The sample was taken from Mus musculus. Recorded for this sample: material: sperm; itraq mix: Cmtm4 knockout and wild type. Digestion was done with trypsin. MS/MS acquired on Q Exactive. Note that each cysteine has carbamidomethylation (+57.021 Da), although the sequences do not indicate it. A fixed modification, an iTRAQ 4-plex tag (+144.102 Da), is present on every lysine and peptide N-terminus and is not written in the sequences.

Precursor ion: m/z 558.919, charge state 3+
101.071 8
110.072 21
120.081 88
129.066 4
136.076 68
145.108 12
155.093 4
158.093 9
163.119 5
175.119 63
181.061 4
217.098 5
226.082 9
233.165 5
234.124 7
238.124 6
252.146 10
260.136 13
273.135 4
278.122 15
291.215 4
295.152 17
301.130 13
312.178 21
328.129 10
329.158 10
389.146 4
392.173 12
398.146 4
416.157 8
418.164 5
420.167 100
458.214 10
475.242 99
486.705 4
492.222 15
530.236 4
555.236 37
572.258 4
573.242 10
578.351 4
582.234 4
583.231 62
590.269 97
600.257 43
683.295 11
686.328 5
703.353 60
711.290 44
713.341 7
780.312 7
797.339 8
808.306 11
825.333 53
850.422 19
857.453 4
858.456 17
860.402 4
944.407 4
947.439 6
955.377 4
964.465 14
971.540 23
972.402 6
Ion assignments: {"175.119": "y_1", "312.178": "y_2", "475.242": "y_3", "238.124": "y_3++", "590.269": "y_4", "703.353": "y_5", "850.422": "y_6", "964.465": "y_7", "260.136": "b_1", "420.167": "b_2", "583.231": "b_3", "711.290": "b_4", "825.333": "b_5", "972.402": "b_6", "158.093": "y_1-NH3", "295.152": "y_2-NH3", "458.214": "y_3-NH3", "572.258": "y_4-H2O", "573.242": "y_4-NH3", "686.328": "y_5-NH3", "947.439": "y_7-NH3", "808.306": "b_5-NH3", "955.377": "b_6-NH3", "392.173": "a_2", "555.236": "a_3", "683.295": "a_4", "797.339": "a_5", "944.407": "a_6", "273.135": "int. YH-CO", "301.130": "int. YH", "416.157": "int. DYH", "101.071": "Q immonium", "110.072": "H immonium", "120.081": "F immonium", "136.076": "Y immonium", "145.108": "intact tag"}
Best hit: N[Deamidated]CYQNFLDYHR
Match probability: 0.99
PTMs: deamidation on N1
Calculated mass: 1673.7378 Da
Backbone bonds with an ion: 10 of 10
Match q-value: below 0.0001
Precursor neutral mass: 1673.735 Da
Stretches of unproven order: none